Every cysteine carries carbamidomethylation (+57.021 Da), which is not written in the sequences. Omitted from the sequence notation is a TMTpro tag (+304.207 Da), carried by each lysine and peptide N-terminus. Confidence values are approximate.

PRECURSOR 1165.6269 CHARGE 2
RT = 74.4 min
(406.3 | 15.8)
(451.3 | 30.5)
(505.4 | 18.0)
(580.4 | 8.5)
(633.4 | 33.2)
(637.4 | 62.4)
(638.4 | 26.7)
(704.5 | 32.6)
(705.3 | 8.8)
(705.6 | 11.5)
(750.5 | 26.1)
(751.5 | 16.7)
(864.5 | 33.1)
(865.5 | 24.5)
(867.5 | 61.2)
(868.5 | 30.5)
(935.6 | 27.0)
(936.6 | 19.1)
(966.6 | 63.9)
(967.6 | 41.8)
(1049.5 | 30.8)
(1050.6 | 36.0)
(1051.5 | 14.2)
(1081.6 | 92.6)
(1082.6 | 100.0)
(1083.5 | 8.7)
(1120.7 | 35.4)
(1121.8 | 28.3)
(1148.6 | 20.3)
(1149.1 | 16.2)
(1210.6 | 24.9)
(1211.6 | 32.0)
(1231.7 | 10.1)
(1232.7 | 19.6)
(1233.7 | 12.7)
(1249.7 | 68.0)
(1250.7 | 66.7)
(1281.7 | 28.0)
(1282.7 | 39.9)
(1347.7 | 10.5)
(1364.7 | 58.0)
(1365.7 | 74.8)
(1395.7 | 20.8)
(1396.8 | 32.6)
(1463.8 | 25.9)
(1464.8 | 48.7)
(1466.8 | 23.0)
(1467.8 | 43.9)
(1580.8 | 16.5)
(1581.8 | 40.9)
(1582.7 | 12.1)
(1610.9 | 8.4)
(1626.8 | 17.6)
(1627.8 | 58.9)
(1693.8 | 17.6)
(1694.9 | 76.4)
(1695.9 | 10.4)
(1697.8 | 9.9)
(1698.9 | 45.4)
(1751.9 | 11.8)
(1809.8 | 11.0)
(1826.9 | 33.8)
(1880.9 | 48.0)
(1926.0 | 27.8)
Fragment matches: b1 at 406.3, y1 at 451.3, b2 at 505.4, y2 at 580.4, b3 at 633.4, y3 at 637.4, y3 isotope at 638.4, b4 at 704.5, y4 at 750.5, y5 at 864.5, b5 at 867.5, b5 isotope at 868.5, y6 at 935.6, y6 isotope at 936.6, b6 at 966.6, b6 isotope at 967.6, y7 at 1049.5, b7 at 1081.6, y8 at 1120.7, y8 isotope at 1121.8, b8 at 1210.6, y9-H2O at 1231.7, y9-NH3 at 1232.7, y9-NH3 isotope at 1233.7, y9 at 1249.7, y9 isotope at 1250.7, b9 at 1281.7, y10-NH3 at 1347.7, y10 at 1364.7, b10 at 1395.7, y11 at 1463.8, b11 at 1466.8, b12 at 1580.8, y12 at 1626.8, b13 at 1693.8, y13 at 1697.8
Putative peptide: TVQAYVDEANANLGEK (0.99)
Molecular formula: C89[13C]14H166N22[15N]4O34
Share of listed intensity explained: 56%
Cleavages seen: 15 of 15
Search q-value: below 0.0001
Source protein: Elongation factor Ts (tsf, A0A291QGI1)
Residues: 123-138
Species: Streptomyces formicae
Order not fixed by the main ion series: none

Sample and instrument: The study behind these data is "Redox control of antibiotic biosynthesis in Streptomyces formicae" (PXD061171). The specimen is from Streptomyces formicae. Recorded for this sample: material: whole-cell biomass; medium: SFM agar; time: 5 days growth. Cleaved with trypsin. Recorded with CID fragmentation (instrument: Orbitrap Eclipse). Low-resolution MS/MS; allow 0.5 m/z on fragment masses.